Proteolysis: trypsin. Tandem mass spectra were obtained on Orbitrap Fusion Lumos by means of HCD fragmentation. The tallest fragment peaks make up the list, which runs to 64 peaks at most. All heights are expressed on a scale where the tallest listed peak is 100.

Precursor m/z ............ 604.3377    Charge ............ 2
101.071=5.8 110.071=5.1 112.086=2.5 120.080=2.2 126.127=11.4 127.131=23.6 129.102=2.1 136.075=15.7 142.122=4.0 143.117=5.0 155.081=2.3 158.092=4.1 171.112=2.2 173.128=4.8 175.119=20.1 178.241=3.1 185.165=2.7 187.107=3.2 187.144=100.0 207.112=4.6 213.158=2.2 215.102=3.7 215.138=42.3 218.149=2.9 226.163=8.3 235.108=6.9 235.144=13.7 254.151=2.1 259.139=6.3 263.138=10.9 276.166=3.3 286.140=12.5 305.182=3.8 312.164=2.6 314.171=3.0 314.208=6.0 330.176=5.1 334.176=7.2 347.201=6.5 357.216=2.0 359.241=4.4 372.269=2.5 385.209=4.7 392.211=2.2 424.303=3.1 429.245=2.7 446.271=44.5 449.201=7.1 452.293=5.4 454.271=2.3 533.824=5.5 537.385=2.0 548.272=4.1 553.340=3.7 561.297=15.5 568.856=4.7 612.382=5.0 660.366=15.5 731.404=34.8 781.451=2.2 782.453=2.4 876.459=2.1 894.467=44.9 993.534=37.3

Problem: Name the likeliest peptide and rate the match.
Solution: TIVYAVDVATR (0.99)

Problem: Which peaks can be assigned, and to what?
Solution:
| m/z | ion |
|---|---|
| 175.119 | y1 |
| 276.166 | y2 |
| 347.201 | y3 |
| 446.271 | y4 |
| 561.297 | y5 |
| 660.366 | y6 |
| 731.404 | y7 |
| 894.467 | y8 |
| 993.534 | y9 |
| 215.138 | b2 |
| 314.208 | b3 |
| 158.092 | y1-NH3 |
| 259.139 | y2-NH3 |
| 330.176 | y3-NH3 |
| 429.245 | y4-NH3 |
| 876.459 | y8-H2O |
| 187.144 | a2 |
| 143.117 | AV-CO internal |
| 171.112 | AV internal |
| 185.165 | IV-CO internal |
| 187.107 | VD-CO internal |
| 207.112 | YA-CO internal |
| 213.158 | IV internal |
| 215.102 | VD internal |
| 235.108 | YA internal |
| 235.144 | VY-CO internal |
| 263.138 | VY internal |
| 286.140 | AVD internal |
| 314.171 | VDV internal |
| 334.176 | VYA internal |
| 385.209 | AVDV internal |
| 449.201 | YAVD internal |
| 112.086 | immonium R-NH3 |
| 136.075 | immonium Y |

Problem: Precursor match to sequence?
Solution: By calculation the m/z is 604.3377, which means an error of 0.0 ppm.

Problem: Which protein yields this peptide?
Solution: Bifunctional uridylyltransferase/uridylyl-removing enzyme (glnD, A0AA45L409), residues 281 to 291.